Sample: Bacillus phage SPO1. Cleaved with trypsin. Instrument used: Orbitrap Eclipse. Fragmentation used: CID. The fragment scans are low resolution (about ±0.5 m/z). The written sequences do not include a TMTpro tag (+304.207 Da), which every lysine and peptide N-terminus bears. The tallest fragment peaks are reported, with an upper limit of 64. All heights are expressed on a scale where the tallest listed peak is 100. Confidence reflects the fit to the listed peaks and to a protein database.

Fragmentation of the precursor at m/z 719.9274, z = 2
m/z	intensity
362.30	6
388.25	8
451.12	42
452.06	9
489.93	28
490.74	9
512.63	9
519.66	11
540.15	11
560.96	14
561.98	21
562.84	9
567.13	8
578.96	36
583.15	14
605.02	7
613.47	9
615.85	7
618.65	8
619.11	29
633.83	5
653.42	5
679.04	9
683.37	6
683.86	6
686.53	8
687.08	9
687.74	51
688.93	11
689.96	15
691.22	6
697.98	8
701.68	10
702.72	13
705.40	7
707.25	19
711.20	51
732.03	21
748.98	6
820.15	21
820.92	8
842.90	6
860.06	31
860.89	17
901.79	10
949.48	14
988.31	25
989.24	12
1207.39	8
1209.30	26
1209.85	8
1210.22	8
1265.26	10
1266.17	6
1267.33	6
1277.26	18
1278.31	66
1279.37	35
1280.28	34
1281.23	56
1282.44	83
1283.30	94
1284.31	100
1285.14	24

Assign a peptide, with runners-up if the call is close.
GQELQQK (prob. 99%)

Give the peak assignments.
{"y1": 451.12, "y1 M+1": 452.06, "b2": 489.93, "b2 M+1": 490.74, "y2-H2O": 560.96, "y2": 578.96, "b3": 619.11, "y3": 707.25, "b4": 732.03, "y4": 820.15, "b5": 860.06, "b5 M+1": 860.89, "y5": 949.48, "b6": 988.31, "b6 M+1": 989.24}

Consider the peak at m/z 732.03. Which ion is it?
The ion at m/z 732.03 is b4, corresponding to the first 4 residues (GQEL), charge 1+.

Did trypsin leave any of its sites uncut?
There are none.